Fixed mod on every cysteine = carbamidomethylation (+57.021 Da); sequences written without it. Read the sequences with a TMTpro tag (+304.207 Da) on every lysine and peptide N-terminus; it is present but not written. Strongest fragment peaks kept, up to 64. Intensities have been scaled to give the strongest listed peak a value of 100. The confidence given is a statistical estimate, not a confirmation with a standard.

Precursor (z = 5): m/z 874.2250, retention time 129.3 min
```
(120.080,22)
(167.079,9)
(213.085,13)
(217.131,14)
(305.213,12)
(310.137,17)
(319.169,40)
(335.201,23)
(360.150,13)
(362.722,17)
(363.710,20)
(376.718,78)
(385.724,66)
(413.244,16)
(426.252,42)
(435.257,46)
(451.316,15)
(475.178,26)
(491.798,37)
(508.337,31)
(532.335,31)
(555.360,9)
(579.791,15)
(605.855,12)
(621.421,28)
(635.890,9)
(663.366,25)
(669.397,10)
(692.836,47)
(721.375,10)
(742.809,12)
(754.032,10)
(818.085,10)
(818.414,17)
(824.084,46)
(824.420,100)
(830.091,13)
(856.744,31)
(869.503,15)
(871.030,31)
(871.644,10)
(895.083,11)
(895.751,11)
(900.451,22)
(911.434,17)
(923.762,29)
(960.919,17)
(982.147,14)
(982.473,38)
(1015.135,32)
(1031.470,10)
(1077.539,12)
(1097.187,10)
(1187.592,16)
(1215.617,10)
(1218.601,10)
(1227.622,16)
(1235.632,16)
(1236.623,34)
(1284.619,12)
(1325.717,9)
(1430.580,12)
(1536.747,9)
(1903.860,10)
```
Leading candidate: INHTVILDDPFDDPPDLLIPDRS(ph)PEPTREQLDSGR
Match probability: 0.90
Competing matches: nothing close
Mods: phosphorylation on S23
Elemental formula: C181[13C]7H298N49[15N]2O66P
Matched intensity: 50%
Cleavages seen: 12 of 34
Measured neutral mass: 4366.089 Da
Residues whose order the peaks leave open: I1-N2, L7-D8, P10-D12, P14-S23, P24-E25, P26-D32, S33-R35
Labelled peaks: 319.169 y3; 579.791 y10++; 692.836 y12++; 1284.619 y22++; 856.744 y22+++; 895.083 y23+++; 532.335 b2; 669.397 b3; 335.201 b3++; 385.724 b4++; 869.503 b5; 435.257 b5++; 491.798 b6++; 605.855 b8++; 1325.717 b9; 663.366 b9++; 900.451 b13++; 911.434 y16-H3PO4++; 1235.632 y22-H3PO4++; 376.718 b4-H2O++; 426.252 b5-H2O++; 213.085 int(DP); 310.137 int(DPP); 360.150 int(DPF); 475.178 int(DDPF); 120.080 immonium F; 305.213 intact tag

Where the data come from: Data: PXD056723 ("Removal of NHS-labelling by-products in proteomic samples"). The study's record names Homo sapiens and Bos taurus. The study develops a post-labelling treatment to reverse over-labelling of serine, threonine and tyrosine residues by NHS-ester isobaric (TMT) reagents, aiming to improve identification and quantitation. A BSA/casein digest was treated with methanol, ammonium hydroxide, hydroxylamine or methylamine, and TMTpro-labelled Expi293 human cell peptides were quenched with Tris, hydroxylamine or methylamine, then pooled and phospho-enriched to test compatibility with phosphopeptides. Sample details: strain: Expi293; material: cell line tryptic peptides; treatment: pooled quench conditions; extract: phosphopeptide enriched (Zr IMAC); pooled channels: Tris, hydroxylamine, methylamine quench. Digestion of the proteins employed trypsin. Tandem mass spectra were obtained on Orbitrap Ascend by means of HCD fragmentation.